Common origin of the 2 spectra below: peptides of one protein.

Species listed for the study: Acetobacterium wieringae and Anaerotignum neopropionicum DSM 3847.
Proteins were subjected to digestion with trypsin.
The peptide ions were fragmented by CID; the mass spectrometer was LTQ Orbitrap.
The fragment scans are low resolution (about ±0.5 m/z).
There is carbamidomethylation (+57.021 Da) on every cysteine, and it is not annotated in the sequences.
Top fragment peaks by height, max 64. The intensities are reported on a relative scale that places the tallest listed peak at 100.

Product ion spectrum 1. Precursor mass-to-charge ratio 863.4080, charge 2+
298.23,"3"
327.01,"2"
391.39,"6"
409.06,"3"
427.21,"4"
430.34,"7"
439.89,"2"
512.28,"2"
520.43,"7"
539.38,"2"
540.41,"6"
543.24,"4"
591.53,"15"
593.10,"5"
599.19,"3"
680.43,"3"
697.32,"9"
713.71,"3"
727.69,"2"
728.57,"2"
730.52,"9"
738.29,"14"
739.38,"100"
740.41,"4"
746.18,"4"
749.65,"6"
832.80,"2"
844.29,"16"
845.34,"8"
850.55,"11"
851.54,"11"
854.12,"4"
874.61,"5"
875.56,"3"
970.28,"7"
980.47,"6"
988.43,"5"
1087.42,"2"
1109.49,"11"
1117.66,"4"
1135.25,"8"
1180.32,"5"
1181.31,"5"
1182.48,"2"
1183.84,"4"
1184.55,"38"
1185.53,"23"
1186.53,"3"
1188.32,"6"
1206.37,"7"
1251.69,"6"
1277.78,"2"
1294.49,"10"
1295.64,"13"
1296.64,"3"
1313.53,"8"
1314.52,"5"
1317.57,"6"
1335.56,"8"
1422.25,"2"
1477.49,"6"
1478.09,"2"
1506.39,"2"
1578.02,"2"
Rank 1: TFPEAAEELFAESER
Probability: 0.99
Fragment annotation:
298.23,"3" "unassigned"
327.01,"2" "unassigned"
391.39,"6" "unassigned"
409.06,"3" "unassigned"
427.21,"4" "unassigned"
430.34,"7" "unassigned"
439.89,"2" "unassigned"
512.28,"2" "unassigned"
520.43,"7" "unassigned"
539.38,"2" "unassigned"
540.41,"6" "unassigned"
543.24,"4" "unassigned"
591.53,"15" "unassigned"
593.10,"5" "unassigned"
599.19,"3" "b6-H2O"
680.43,"3" "unassigned"
697.32,"9" "unassigned"
713.71,"3" "unassigned"
727.69,"2" "unassigned"
728.57,"2" "unassigned"
730.52,"9" "y13-H2O++"
738.29,"14" "y6"
739.38,"100" "y13++"
740.41,"4" "unassigned"
746.18,"4" "b7"
749.65,"6" "unassigned"
832.80,"2" "unassigned"
844.29,"16" "unassigned"
845.34,"8" "unassigned"
850.55,"11" "unassigned"
851.54,"11" "unassigned"
854.12,"4" "unassigned"
874.61,"5" "unassigned"
875.56,"3" "unassigned"
970.28,"7" "unassigned"
980.47,"6" "y8"
988.43,"5" "b9"
1087.42,"2" "unassigned"
1109.49,"11" "y9"
1117.66,"4" "unassigned"
1135.25,"8" "unassigned"
1180.32,"5" "unassigned"
1181.31,"5" "unassigned"
1182.48,"2" "unassigned"
1183.84,"4" "unassigned"
1184.55,"38" "unassigned"
1185.53,"23" "unassigned"
1186.53,"3" "unassigned"
1188.32,"6" "unassigned"
1206.37,"7" "b11"
1251.69,"6" "y11"
1277.78,"2" "unassigned"
1294.49,"10" "unassigned"
1295.64,"13" "unassigned"
1296.64,"3" "unassigned"
1313.53,"8" "unassigned"
1314.52,"5" "unassigned"
1317.57,"6" "b12-H2O"
1335.56,"8" "b12"
1422.25,"2" "unassigned"
1477.49,"6" "unassigned"
1478.09,"2" "unassigned"
1506.39,"2" "unassigned"
1578.02,"2" "unassigned"

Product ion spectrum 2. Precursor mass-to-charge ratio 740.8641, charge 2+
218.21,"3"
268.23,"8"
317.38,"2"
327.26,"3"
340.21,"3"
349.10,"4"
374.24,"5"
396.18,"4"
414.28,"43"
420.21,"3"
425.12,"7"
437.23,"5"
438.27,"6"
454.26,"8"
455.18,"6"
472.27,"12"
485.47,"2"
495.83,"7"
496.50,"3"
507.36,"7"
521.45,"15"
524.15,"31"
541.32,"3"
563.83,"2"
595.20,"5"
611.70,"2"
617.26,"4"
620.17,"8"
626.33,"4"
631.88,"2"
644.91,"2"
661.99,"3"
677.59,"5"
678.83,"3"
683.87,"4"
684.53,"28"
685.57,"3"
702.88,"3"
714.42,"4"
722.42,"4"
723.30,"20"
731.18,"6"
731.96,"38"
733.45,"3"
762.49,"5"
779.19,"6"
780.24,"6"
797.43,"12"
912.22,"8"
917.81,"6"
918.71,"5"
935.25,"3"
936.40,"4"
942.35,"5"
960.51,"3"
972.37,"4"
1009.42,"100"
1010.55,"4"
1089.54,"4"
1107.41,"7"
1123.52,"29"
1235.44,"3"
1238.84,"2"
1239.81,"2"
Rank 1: GTAQNPDIYFQAR
Probability: 0.99
Fragment annotation:
218.21,"3" "unassigned"
268.23,"8" "unassigned"
317.38,"2" "unassigned"
327.26,"3" "unassigned"
340.21,"3" "b4-H2O"
349.10,"4" "unassigned"
374.24,"5" "y3"
396.18,"4" "unassigned"
414.28,"43" "unassigned"
420.21,"3" "unassigned"
425.12,"7" "unassigned"
437.23,"5" "unassigned"
438.27,"6" "unassigned"
454.26,"8" "b5-H2O"
455.18,"6" "unassigned"
472.27,"12" "b5"
485.47,"2" "unassigned"
495.83,"7" "unassigned"
496.50,"3" "unassigned"
507.36,"7" "unassigned"
521.45,"15" "y4"
524.15,"31" "unassigned"
541.32,"3" "a6"
563.83,"2" "unassigned"
595.20,"5" "unassigned"
611.70,"2" "unassigned"
617.26,"4" "unassigned"
620.17,"8" "unassigned"
626.33,"4" "unassigned"
631.88,"2" "unassigned"
644.91,"2" "unassigned"
661.99,"3" "unassigned"
677.59,"5" "unassigned"
678.83,"3" "unassigned"
683.87,"4" "unassigned"
684.53,"28" "y5 or b7"
685.57,"3" "unassigned"
702.88,"3" "unassigned"
714.42,"4" "unassigned"
722.42,"4" "unassigned"
723.30,"20" "unassigned"
731.18,"6" "unassigned"
731.96,"38" "precursor-H2O++"
733.45,"3" "unassigned"
762.49,"5" "unassigned"
779.19,"6" "unassigned"
780.24,"6" "unassigned"
797.43,"12" "y6 or b8"
912.22,"8" "y7"
917.81,"6" "unassigned"
918.71,"5" "unassigned"
935.25,"3" "unassigned"
936.40,"4" "unassigned"
942.35,"5" "b9-H2O"
960.51,"3" "b9"
972.37,"4" "unassigned"
1009.42,"100" "y8"
1010.55,"4" "y8 13C"
1089.54,"4" "b10-H2O"
1107.41,"7" "b10"
1123.52,"29" "y9"
1235.44,"3" "unassigned"
1238.84,"2" "unassigned"
1239.81,"2" "unassigned"

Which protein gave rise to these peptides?
Pyruvate:ferredoxin oxidoreductase (nifJ_3, A0A136WEC6, Anaerotignum neopropionicum).

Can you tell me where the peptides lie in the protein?
GTAQNPDIYFQAR (217-229), TFPEAAEELFAESER (1146-1160).

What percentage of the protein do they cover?
Sequence coverage: 28/1175 residues, 2%.